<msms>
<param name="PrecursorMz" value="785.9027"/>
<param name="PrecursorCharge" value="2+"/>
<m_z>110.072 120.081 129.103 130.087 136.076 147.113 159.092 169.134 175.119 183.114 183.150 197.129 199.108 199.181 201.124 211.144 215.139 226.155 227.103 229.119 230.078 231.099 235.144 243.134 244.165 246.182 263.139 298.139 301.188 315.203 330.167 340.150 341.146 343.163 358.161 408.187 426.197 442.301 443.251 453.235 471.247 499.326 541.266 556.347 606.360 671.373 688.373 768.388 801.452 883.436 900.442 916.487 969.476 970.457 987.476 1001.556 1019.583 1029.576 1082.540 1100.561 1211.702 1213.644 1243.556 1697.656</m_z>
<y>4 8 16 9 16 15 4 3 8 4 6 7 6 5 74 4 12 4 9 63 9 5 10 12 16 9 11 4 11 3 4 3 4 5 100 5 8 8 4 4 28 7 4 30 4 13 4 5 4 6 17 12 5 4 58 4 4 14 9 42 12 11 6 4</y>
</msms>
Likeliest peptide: DIEILSDNN[Deamidated]GGPVVK
Conf.: confident
Competing matches: none
Modified residues: deamidation on N9
Theoretical neutral mass: 1569.7886 Da
Precursor error: +1.4 ppm
Share of listed intensity explained: 67%
Cleavages seen: 10 of 14
Source protein: Fatty acid synthase subunit alpha (SMACR_00841, A0A8S8ZM27)
Taxon: Sordaria macrospora
Precursor neutral mass: 1569.791 Da
Order taken from the database: D1-I2, S6-N8, P12-V13
Identified fragments: y1+ 147.113, y2+ 246.182, y4+ 442.301, y5+ 499.326, y6+ 556.347, y10+ 987.476, y11+ 1100.561, y12+ 1213.644, b2+ 229.119, b3+ 358.161, b4+ 471.247, b8+ 900.442, y1-H2O+ 129.103, y1-NH3+ 130.087, y10-NH3+ 970.457, b3-H2O+ 340.150, b4-H2O+ 453.235, a2+ 201.124, a3+ 330.167, a4+ 443.251, int(PV-CO) 169.134, int(PV) 197.129, int(IE-CO) 215.139, int(DN) 230.078, int(IE) 243.134

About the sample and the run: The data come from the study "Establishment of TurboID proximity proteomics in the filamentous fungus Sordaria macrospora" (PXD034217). The origin of the sample is Sordaria macrospora. Recorded for this sample: material: mycelium; medium: Sordaria Westergaard's medium with 50 nM biotin and 40 mg/L arginine; time: 4 days growth; treatment: biotin boost 10 µM, 30 min; extract: biotin affinity purification (Strep-Tactin). Cleaved with trypsin. Spectra were acquired on Q Exactive HF. Peaks come from MaxQuant's processed lists, in which most multiply charged fragments are given as 1+.